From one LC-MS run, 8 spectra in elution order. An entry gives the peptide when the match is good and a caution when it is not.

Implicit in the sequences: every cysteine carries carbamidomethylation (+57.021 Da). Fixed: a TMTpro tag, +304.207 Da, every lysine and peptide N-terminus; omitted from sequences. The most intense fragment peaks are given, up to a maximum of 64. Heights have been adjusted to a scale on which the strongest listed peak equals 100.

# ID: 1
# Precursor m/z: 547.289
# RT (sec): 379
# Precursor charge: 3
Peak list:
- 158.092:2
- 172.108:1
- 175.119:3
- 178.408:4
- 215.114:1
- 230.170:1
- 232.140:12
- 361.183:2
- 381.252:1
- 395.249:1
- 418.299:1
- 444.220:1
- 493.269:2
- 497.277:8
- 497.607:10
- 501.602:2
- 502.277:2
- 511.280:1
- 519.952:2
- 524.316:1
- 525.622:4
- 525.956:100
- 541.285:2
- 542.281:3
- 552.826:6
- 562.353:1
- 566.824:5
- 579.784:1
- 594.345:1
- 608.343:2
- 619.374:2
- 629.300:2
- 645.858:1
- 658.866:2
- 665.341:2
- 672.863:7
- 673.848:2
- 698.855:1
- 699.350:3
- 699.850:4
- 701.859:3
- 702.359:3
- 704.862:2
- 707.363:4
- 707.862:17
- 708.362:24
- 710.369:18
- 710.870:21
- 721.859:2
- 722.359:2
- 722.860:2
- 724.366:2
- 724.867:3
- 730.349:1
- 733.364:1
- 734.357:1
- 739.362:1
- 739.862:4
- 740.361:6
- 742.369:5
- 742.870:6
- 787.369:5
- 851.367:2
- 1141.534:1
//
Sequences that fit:
1. LGSGR[+14.0157]GTGQM[+15.9949]EGR (prob. 40%)
2. anything else (prob. 60%)
Explained peaks:
158.09	y1-NH3
175.12	y1
215.11	y2-NH3
232.14	y2
361.18	y3
395.25	b5 2+
418.30	b1
444.22	y4-CH4SO
525.96	p-CH4SO 3+
541.29	p-H2O 3+
562.35	b3
566.82	b9 2+
619.37	b4
629.30	y6-CH4SO
704.86	b11 2+
724.37	b12-H2O 2+
724.87	b12-NH3 2+
730.35	y7-CH4SO
787.37	y8-CH4SO
851.37	y8

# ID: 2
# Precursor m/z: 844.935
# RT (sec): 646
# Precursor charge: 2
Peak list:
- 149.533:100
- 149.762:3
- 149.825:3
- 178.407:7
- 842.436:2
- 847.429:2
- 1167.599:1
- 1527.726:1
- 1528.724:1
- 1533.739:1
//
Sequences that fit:
1. GCPLN[+0.9840]GSCSK (prob. 55%)
2. anything else (prob. 45%)
Explained peaks:
842.44	y5
847.43	b5
1167.60	y8

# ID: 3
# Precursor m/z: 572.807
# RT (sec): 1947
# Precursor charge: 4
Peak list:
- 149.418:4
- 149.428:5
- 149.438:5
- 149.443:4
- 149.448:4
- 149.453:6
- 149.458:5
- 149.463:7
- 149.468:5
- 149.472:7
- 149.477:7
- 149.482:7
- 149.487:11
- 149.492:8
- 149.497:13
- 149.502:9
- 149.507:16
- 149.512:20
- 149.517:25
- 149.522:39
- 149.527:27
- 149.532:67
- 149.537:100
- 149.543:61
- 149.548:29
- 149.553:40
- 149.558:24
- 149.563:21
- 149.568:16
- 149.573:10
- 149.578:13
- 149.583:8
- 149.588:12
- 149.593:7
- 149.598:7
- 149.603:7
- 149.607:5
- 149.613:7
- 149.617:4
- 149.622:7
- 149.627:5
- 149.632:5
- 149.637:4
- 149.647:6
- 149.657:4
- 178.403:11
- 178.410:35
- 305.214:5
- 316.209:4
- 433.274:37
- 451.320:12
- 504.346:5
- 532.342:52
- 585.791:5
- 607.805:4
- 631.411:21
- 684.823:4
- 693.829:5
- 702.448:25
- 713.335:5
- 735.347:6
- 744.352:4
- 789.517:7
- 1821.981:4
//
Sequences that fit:
1. QVVAVTGDGTNDGPALK and a calcium ion in place of two protons (+37.947 Da), position not fixed by the fragments (prob. 90%)
Explained peaks:
305.21	whole tag
433.27	b1
451.32	y1
504.35	a2
532.34	b2
607.81	y9 2+
631.41	b3
684.82	y11-H2O 2+
693.83	y11 2+
702.45	b4
735.35	y12-H2O 2+
744.35	y12 2+
789.52	y5

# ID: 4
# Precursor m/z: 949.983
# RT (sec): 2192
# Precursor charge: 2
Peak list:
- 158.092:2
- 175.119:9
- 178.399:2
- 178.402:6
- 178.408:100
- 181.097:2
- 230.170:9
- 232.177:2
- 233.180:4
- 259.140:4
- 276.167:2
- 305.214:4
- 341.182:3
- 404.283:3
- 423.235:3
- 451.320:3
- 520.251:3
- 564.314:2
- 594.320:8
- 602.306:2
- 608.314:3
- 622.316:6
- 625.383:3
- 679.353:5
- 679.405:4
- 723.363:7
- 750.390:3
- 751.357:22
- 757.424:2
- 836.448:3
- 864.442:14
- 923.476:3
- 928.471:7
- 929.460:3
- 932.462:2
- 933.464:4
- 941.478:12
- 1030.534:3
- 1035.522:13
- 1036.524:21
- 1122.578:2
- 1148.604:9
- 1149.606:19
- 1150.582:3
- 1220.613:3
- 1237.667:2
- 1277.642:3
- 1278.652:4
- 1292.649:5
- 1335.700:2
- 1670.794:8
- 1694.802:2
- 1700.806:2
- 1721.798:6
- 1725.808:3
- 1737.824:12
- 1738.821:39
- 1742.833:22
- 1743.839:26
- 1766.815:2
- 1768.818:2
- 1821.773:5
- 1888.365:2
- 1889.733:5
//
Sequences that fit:
1. N[-17.0265]GYELSPTAAANFTR (prob. 70%)
2. anything else (prob. 30%)
Explained peaks:
158.09	y1-NH3
175.12	y1
259.14	y2-NH3
276.17	y2
305.21	whole tag
341.18	internal PTAA
423.24	y3
520.25	y4-NH3
594.32	a3
608.31	y5
622.32	b3
679.35	y6
723.36	a4
750.39	y7
751.36	b4
836.45	a5
864.44	b5
933.46	b6-H2O
1035.52	y10
1148.60	y11
1220.61	b9
1277.64	y12
1278.65	y12 M+1

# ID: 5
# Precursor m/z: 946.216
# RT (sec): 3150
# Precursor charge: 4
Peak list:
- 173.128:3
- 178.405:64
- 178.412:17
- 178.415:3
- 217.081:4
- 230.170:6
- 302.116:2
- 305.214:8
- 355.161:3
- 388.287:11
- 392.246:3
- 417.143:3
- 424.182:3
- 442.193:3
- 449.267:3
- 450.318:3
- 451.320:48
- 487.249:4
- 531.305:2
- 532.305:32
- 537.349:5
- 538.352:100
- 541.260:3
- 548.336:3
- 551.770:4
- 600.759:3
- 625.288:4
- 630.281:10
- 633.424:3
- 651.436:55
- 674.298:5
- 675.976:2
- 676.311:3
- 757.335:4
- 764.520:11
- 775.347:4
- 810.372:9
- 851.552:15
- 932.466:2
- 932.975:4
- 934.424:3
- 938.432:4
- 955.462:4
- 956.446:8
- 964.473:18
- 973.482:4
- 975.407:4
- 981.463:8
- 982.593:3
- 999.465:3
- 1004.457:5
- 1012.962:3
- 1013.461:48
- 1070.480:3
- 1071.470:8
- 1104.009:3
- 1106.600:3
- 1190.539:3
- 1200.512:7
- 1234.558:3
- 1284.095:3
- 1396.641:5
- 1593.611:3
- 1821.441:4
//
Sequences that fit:
1. SGT[+79.9663]PTQDEM[+15.9949]MDKPTSSSVDTMSLLSK (prob. 85%)
2. SGT[+79.9663]PTQDEMM[+15.9949]DKPTSSSVDTMSLLSK (prob. 10%)
Localization is not certain.
Mods: phosphorylation on T3 and oxidation on M9 | Molecular formula: C136[13C]21H265N32[15N]6O59PS3 | Calculated mass: 3780.8330 Da | Protein match: Regulation of nuclear pre-mRNA domain-containing protein 2 (RPRD2, Q5VT52) | Protein's organism: Homo sapiens
Explained peaks for the leading candidate:
217.08	internal DT
305.21	whole tag
392.25	b1
442.19	internal PTQD
449.27	b2
451.32	y1
532.31	b3-H3PO4
538.35	y2
548.34	internal DK
630.28	b3
633.42	y3-H2O
651.44	y3
764.52	y4
810.37	b5-H2O
851.55	y5
938.43	b6-H2O
956.45	b6
964.47	b12-H3PO4 2+
973.48	b7-H3PO4
982.59	y6
1004.46	b12-H2O 2+
1013.46	b12 2+
1071.47	b7
1190.54	b16-H2O 2+
1200.51	b8
1593.61	b11

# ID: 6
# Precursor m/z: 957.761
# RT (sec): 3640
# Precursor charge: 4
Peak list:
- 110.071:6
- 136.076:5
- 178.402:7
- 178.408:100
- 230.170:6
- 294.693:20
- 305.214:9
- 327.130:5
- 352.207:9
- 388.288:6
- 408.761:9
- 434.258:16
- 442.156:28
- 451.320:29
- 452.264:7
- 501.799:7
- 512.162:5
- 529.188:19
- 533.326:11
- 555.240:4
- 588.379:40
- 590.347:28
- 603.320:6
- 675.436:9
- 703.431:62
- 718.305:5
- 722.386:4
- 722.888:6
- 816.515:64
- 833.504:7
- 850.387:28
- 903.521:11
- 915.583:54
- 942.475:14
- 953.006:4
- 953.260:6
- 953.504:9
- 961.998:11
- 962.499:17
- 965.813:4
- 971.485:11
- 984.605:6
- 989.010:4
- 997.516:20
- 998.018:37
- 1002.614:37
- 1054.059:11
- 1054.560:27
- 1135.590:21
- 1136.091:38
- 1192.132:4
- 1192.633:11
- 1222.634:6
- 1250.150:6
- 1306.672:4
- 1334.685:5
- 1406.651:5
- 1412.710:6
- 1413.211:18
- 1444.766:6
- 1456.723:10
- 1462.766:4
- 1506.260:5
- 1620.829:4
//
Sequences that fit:
1. EVGILVSPDNDIYIAGGYRPSSSEVSIDHK with an M+2 precursor (prob. 95%)
Mods: only the fixed ones | Molecular formula: C157[13C]14H271N39[15N]4O55 | Calculated mass: 3825.0082 Da | Protein match: Kelch repeat and BTB domain-containing protein 8 (KBTBD8, Q8NFY9) | Protein's organism: Homo sapiens
Explained peaks:
110.07	H immonium
136.08	Y immonium
294.69	y2 2+
305.21	whole tag
327.13	internal PDN
352.21	y3 2+
434.26	b1
442.16	internal PDND
451.32	y1
452.26	y5 2+
501.80	y6 2+
533.33	b2
555.24	internal PDNDI
588.38	y2
590.35	b3
675.44	a4
703.43	b4
718.31	internal PDNDIY
816.52	b5
903.52	y5
915.58	b6
953.01	p-NH3 4+
953.26	p-NH3 4+ M+1
953.50	p-NH3 4+ M+2
962.00	y15 2+
962.50	y15 2+ M+1
984.61	b7-H2O
989.01	y16-NH3 2+
997.52	y16 2+
998.02	y16 2+ M+1
1002.61	b7
1054.06	y17 2+
1054.56	y17 2+ M+1
1135.59	y18 2+
1136.09	y18 2+ M+1
1192.13	y19 2+
1192.63	y19 2+ M+1
1306.67	y21 2+
1412.71	b24 2+
1413.21	b24 2+ M+1

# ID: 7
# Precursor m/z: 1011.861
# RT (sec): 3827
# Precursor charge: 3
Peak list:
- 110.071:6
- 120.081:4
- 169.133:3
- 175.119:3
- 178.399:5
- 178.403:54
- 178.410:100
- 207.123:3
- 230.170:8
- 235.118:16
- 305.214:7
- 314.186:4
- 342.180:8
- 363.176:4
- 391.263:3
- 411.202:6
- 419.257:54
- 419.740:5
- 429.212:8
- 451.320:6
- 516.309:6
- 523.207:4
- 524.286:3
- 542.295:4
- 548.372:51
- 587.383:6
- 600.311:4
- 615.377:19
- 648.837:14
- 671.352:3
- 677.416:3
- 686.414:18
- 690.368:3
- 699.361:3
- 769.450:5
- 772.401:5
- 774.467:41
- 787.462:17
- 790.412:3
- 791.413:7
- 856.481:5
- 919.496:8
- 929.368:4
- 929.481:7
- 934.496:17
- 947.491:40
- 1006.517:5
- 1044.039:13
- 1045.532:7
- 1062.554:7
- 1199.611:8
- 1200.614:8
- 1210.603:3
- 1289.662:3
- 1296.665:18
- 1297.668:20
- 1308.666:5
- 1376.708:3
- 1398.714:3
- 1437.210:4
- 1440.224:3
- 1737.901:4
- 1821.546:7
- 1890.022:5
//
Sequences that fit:
1. NPVATCPPFSLFTPHQCPEPK with an M+1 precursor (prob. 99%)
Mods: only the fixed ones | Molecular formula: C125[13C]14H212N30[15N]4O37S2 | Calculated mass: 3031.5545 Da | Protein match: DDB1- and CUL4-associated factor 1 (DCAF1, Q9Y4B6) | Protein's organism: Homo sapiens
Explained peaks:
110.07	H immonium
120.08	F immonium
207.12	internal PH-CO
235.12	internal PH
305.21	whole tag
342.18	internal PPF
363.18	internal PHQ
391.26	a1
419.26	b1
429.21	internal PPFS
451.32	y1
516.31	b2
523.21	internal PHQC
542.30	internal PPFSL
548.37	y2
587.38	a3
600.31	y7 2+
615.38	b3
648.84	y8 2+
677.42	y3
686.41	b4
699.36	y9 2+
769.45	b5-H2O
774.47	y4
787.46	b5
919.50	a6
929.48	b6-H2O
934.50	y5
947.49	b6
1045.53	y6-NH3
1062.55	y6
1199.61	y7
1200.61	y7 M+1
1296.67	y8
1297.67	y8 M+1

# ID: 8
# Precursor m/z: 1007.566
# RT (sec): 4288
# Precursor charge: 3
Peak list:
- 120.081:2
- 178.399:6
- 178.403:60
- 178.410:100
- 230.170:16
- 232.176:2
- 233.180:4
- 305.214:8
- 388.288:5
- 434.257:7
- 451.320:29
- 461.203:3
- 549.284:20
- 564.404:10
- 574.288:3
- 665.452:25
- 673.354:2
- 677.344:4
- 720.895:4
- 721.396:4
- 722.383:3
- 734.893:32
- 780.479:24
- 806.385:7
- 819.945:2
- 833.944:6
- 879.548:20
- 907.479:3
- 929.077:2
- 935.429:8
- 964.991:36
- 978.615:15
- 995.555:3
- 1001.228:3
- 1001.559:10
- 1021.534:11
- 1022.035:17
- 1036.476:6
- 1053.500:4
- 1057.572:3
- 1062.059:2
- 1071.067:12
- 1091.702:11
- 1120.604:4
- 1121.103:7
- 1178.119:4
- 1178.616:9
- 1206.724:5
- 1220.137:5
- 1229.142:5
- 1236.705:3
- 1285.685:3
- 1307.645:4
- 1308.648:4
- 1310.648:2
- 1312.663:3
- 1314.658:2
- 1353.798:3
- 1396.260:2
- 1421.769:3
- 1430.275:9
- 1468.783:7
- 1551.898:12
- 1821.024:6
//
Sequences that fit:
1. EDQEETKPTFDIVVDTLK with an M+1 precursor (prob. 99%)
Mods: only the fixed ones | Molecular formula: C116[13C]21H222N24[15N]6O44 | Calculated mass: 3018.6583 Da | Protein match: Sacsin (SACS, Q9NZJ4) | Protein's organism: Homo sapiens
Explained peaks:
120.08	F immonium
305.21	whole tag
434.26	b1
451.32	y1
461.20	internal PTFD
549.28	b2
564.40	y2
574.29	internal PTFDI
665.45	y3
673.35	internal PTFDIV
677.34	b3
734.89	b7 2+
780.48	y4
806.39	b4
833.94	b9 2+
879.55	y5
907.48	b10 2+
935.43	b5
964.99	b11 2+
978.62	y6
1001.23	p-H2O 3+
1001.56	p-NH3 3+
1021.53	b12 2+
1022.04	b12 2+ M+1
1036.48	b6
1062.06	b13-H2O 2+
1071.07	b13 2+
1091.70	y7
1120.60	b14 2+
1121.10	b14 2+ M+1
1178.12	b15 2+
1178.62	b15 2+ M+1
1206.72	y8
1220.14	b16-NH3 2+
1353.80	y9
1468.78	b7
1551.90	y11

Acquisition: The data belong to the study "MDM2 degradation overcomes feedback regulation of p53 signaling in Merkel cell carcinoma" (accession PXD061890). Source species: Homo sapiens. Digestion was done with trypsin. Recorded with HCD fragmentation (instrument: Orbitrap Fusion Lumos).